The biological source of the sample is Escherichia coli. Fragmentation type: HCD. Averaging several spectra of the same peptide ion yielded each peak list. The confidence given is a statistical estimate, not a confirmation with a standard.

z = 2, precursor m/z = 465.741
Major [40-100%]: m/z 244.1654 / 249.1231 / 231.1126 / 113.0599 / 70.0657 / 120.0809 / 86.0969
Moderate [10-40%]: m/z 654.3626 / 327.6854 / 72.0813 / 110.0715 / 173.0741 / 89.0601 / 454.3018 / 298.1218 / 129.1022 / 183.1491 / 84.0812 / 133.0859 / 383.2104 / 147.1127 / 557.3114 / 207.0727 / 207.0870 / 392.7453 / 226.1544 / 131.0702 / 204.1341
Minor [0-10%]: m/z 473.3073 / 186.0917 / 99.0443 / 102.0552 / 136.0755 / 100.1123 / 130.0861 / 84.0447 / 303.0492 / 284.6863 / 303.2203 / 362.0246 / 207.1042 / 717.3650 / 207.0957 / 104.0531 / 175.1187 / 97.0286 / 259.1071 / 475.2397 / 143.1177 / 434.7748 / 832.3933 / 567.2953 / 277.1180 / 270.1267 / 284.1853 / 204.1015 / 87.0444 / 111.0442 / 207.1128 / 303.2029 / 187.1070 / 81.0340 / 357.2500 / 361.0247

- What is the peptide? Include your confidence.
  EFPCPIPK
P(correct): 99%

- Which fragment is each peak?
  m/z 70.0657: immonium P
m/z 84.0447: immonium E-H2O
m/z 84.0812: immonium K-NH3
m/z 86.0969: immonium L/I
m/z 102.0552: a1+
m/z 120.0809: immonium F
m/z 129.1022: y1-H2O+
m/z 130.0861: y1-NH3+
m/z 147.1127: y1+
m/z 226.1544: y2-H2O+
m/z 244.1654: y2+
m/z 249.1231: a2+
m/z 259.1071: b2-H2O+
m/z 277.1180: b2+
m/z 298.1218: internal PCP
m/z 327.6854: y6++
m/z 357.2500: y3+
m/z 454.3018: y4+
m/z 557.3114: y5+
m/z 654.3626: y6+